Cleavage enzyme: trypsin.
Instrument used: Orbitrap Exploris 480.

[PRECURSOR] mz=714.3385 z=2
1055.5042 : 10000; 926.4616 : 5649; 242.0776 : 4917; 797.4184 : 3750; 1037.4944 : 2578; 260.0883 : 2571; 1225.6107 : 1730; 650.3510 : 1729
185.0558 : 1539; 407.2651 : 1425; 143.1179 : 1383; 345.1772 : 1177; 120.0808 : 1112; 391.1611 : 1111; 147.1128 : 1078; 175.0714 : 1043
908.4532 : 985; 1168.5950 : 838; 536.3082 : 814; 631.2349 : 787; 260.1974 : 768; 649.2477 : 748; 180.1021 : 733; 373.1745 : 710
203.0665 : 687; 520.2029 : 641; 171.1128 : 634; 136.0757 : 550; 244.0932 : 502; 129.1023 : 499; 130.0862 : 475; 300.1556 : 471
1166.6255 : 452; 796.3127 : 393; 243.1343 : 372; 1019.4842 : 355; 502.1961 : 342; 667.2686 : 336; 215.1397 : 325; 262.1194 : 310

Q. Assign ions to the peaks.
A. [(120.0808, "immonium F"), (129.1023, "y(1)-H2O"), (130.0862, "y(1)-NH3"), (143.1179, "internal GL-CO"), (147.1128, "y(1)"), (171.1128, "internal GL"), (175.0714, "a(2)"), (185.0558, "b(2)-H2O"), (203.0665, "b(2)"), (215.1397, "internal LE-CO"), (242.0776, "b(3)-H2O"), (243.1343, "internal LE"), (244.0932, "internal NE"), (260.0883, "b(3)"), (260.1974, "y(2)"), (262.1194, "internal FN"), (300.1556, "internal GLE"), (345.1772, "a(4)"), (373.1745, "b(4)"), (391.1611, "internal EFN"), (407.2651, "y(3)"), (520.2029, "internal EEFN"), (536.3082, "y(4)"), (650.3510, "y(5)"), (797.4184, "y(6)"), (908.4532, "y(7)-H2O"), (926.4616, "y(7)"), (1037.4944, "y(8)-H2O"), (1055.5042, "y(8)"), (1168.5950, "y(9)"), (1225.6107, "y(10)")]

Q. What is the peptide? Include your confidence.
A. DSGLEEFNEFLK
P(correct): 99%

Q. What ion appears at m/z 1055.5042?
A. mz=1055.5042; ion=y(8); description=the last 8 residues (EEFNEFLK), charge 1+

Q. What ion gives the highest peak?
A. The peak at m/z 1055.5042 comes from y(8), that is, the last 8 residues (EEFNEFLK), charge 1+.